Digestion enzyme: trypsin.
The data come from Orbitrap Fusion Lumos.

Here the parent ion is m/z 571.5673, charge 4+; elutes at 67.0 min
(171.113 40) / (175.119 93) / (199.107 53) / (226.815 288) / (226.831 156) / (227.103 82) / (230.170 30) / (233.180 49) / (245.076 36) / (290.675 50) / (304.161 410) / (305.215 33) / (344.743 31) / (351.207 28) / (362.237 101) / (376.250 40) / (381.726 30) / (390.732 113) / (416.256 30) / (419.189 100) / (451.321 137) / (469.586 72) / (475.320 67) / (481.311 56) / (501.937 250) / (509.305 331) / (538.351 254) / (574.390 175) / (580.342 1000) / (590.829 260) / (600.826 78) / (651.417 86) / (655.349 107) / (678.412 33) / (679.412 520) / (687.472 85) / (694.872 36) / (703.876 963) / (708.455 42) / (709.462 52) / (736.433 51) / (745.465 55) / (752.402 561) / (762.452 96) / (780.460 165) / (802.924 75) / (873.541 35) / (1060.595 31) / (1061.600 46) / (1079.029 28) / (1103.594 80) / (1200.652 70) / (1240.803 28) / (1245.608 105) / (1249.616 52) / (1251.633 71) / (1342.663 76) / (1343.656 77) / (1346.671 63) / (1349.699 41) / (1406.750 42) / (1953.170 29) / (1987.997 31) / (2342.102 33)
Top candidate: (tmtpro)-GFAVTPPELTK(tmtpro)DDER (prob. 99%)
Modifications: a TMTpro tag on the N-terminus and a TMTpro tag on K11
Calculated monoisotopic mass: 2282.2404 Da
Mass error: -0.1 ppm
Share of listed intensity explained: 67%
Backbone bonds with an ion: 11 of 14
Order not shown by the fragments: L9-D12
Fragment matches:
580.342: b3
703.876: y9 2+
752.402: y10 2+
679.412: b4
304.161: y2
509.305: b2
590.829: y7 2+
501.937: y10 3+
780.460: b5
655.349: y8 2+
362.237: b1
419.189: y3
762.452: b5-H2O
175.119: y1
651.417: a4
227.103: int PE
802.924: y11 2+
469.586: y9 3+
481.311: a2
199.107: int TP
1406.750: y9
171.113: int AV
245.076: int DE
694.872: y9-H2O 2+
305.215: whole tag
Looks chimeric with: (tmtpro)-AVVLADEGISK(tmtpro) [z=3] - y1 451.321, b2 475.320, y2 538.351, b3 574.390, b4 687.472, y4 708.455, b6 873.541